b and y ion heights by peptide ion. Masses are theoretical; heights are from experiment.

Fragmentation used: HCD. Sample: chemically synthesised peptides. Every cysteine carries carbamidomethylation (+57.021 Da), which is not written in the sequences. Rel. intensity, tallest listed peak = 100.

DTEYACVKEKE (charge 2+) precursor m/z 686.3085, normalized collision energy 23
<peaks>
148.060 | 15% <y1+>;
217.082 | 49% <b2+>;
276.155 | 54% <y2+>;
346.124 | 100% <b3+>;
396.700 | 1% <y6++>;
405.198 | 36% <y3+>;
432.218 | 4% <y7++>;
509.188 | 40% <b4+>;
513.750 | 49% <y8++>;
533.293 | 52% <y4+>;
578.271 | 95% <y9++>;
580.225 | 37% <b5+>;
612.782 | 52% <b10++>;
628.795 | 95% <y10++>;
632.361 | 28% <y5+>;
740.256 | 18% <b6+>;
792.392 | 70% <y6+>;
839.324 | 21% <b7+>;
863.429 | 97% <y7+>;
967.419 | 4% <b8+>;
1026.492 | 67% <y8+>;
1096.462 | 38% <b9+>;
1155.535 | 22% <y9+>;
1224.557 | 6% <b10+>
</peaks>

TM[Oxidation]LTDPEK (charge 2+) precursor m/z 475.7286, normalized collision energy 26
<peaks>
147.113 | 11% <y1+>;
249.090 | 54% <b2+>;
276.155 | 3% <y2+>;
362.174 | 12% <b3+>;
373.208 | 86% <y3+>;
425.205 | 9% <y7++>;
463.222 | 3% <b4+>;
488.235 | 9% <y4+>;
578.249 | 15% <b5+>;
589.283 | 31% <y5+>;
702.367 | 100% <y6+>;
804.344 | 2% <b7+>;
849.402 | 9% <y7+>
</peaks>

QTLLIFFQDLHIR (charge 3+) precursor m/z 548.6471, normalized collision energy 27
<peaks>
175.119 | 12% <y1+>;
230.114 | 15% <b2+>;
269.677 | 10% <y4++>;
288.203 | 12% <y2+>;
327.190 | 4% <y5++>;
343.198 | 3% <b3+>;
391.219 | 15% <y6++>;
425.262 | 20% <y3+>;
456.282 | 3% <b4+>;
464.754 | 56% <y7++>;
538.288 | 100% <y8++>;
569.366 | 3% <b5+>;
594.830 | 66% <y9++>;
651.372 | 29% <y10++>;
653.373 | 43% <y5+>;
707.914 | 16% <y11++>;
758.438 | 4% <y12++>;
781.432 | 49% <y6+>;
928.500 | 34% <y7+>;
1075.568 | 22% <y8+>;
1188.652 | 4% <y9+>
</peaks>

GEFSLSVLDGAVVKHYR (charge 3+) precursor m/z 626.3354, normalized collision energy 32
<peaks>
175.119 | 11% <y1+>;
187.071 | 31% <b2+>;
334.140 | 10% <b3+>;
338.182 | 8% <y2+>;
401.240 | 1% <y6++>;
421.172 | 7% <b4+>;
436.759 | 1% <y7++>;
465.269 | 21% <y8++>;
475.241 | 25% <y3+>;
522.783 | 18% <y9++>;
579.325 | 44% <y10++>;
603.336 | 20% <y4+>;
628.859 | 26% <y11++>;
672.375 | 100% <y12++>;
702.405 | 23% <y5+>;
728.917 | 41% <y13++>;
772.433 | 52% <y14++>;
801.473 | 17% <y6+>;
845.967 | 27% <y15++>;
872.510 | 6% <y7+>;
929.532 | 25% <y8+>;
1044.558 | 30% <y9+>;
1157.643 | 18% <y10+>;
1256.711 | 2% <y11+>;
1343.743 | 2% <y12+>
</peaks>

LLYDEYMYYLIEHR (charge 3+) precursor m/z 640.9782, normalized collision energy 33
<peaks>
175.119 | 27% <y1+>;
227.175 | 50% <b2+>;
312.178 | 56% <y2+>;
334.198 | 4% <y5++>;
390.239 | 2% <b3+>;
415.730 | 3% <y6++>;
441.220 | 57% <y3+>;
497.261 | 5% <y7++>;
505.266 | 1% <b4+>;
554.305 | 63% <y4+>;
562.781 | 11% <y8++>;
634.308 | 2% <b5+>;
644.313 | 11% <y9++>;
667.389 | 70% <y5+>;
708.834 | 9% <y10++>;
766.348 | 12% <y11++>;
797.372 | 4% <b6+>;
830.452 | 94% <y6+>;
847.880 | 25% <y12++>;
904.422 | 5% <y13++>;
928.412 | 3% <b7+>;
993.515 | 100% <y7+>;
1091.475 | 2% <b8+>;
1124.556 | 57% <y8+>;
1254.539 | 2% <b9+>;
1287.619 | 21% <y9+>;
1416.662 | 8% <y10+>;
1531.689 | 7% <y11+>
</peaks>

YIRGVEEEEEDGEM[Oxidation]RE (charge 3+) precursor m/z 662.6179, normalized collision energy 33
<peaks>
148.060 | 13% <y1+>;
277.155 | 8% <b2+>;
290.623 | 2% <y4++>;
295.176 | 1% <b5++>;
304.162 | 31% <y2+>;
319.134 | 9% <y5++>;
359.698 | 9% <b6++>;
376.648 | 10% <y6++>;
424.219 | 17% <b7++>;
433.256 | 20% <b3+>;
441.169 | 1% <y7++>;
451.197 | 59% <y3+>;
488.740 | 18% <b8++>;
490.277 | 7% <b4+>;
553.262 | 10% <b9++>;
580.240 | 20% <y4+>;
589.346 | 48% <b5+>;
617.783 | 1% <b10++>;
637.261 | 100% <y5+>;
718.388 | 83% <b6+>;
752.288 | 89% <y6+>;
847.431 | 92% <b7+>;
855.350 | 3% <y14++>;
881.331 | 50% <y7+>;
911.892 | 1% <y15++>;
976.473 | 77% <b8+>;
1010.373 | 20% <y8+>;
1105.516 | 40% <b9+>;
1139.416 | 3% <y9+>;
1234.559 | 7% <b10+>;
1268.458 | 1% <y10+>;
1349.586 | 3% <b11+>;
1406.607 | 1% <b12+>
</peaks>

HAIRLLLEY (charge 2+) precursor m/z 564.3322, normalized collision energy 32
<peaks>
182.081 | 39% <y1+>;
209.103 | 52% <b2+>;
239.648 | 3% <b4++>;
296.190 | 9% <b5++>;
311.124 | 5% <y2+>;
322.187 | 5% <b3+>;
352.732 | 55% <b6++>;
409.274 | 55% <b7++>;
424.208 | 3% <y3+>;
473.795 | 100% <b8++>;
478.288 | 6% <b4+>;
591.373 | 7% <b5+>;
704.457 | 36% <b6+>;
806.477 | 10% <y6+>;
817.541 | 40% <b7+>;
919.561 | 60% <y7+>;
946.583 | 36% <b8+>;
990.598 | 74% <y8+>
</peaks>

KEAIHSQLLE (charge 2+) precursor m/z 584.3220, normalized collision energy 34
<peaks>
148.060 | 35% <y1+>;
258.145 | 6% <b2+>;
261.145 | 45% <y2+>;
290.166 | 6% <b5++>;
329.182 | 19% <b3+>;
333.682 | 10% <b6++>;
374.229 | 3% <y3+>;
397.711 | 100% <b7++>;
442.266 | 12% <b4+>;
454.253 | 77% <b8++>;
502.287 | 3% <y4+>;
510.795 | 12% <b9++>;
579.325 | 30% <b5+>;
666.357 | 12% <b6+>;
726.378 | 7% <y6+>;
794.416 | 25% <b7+>;
907.500 | 28% <b8+>;
910.499 | 2% <y8+>;
1020.584 | 4% <b9+>
</peaks>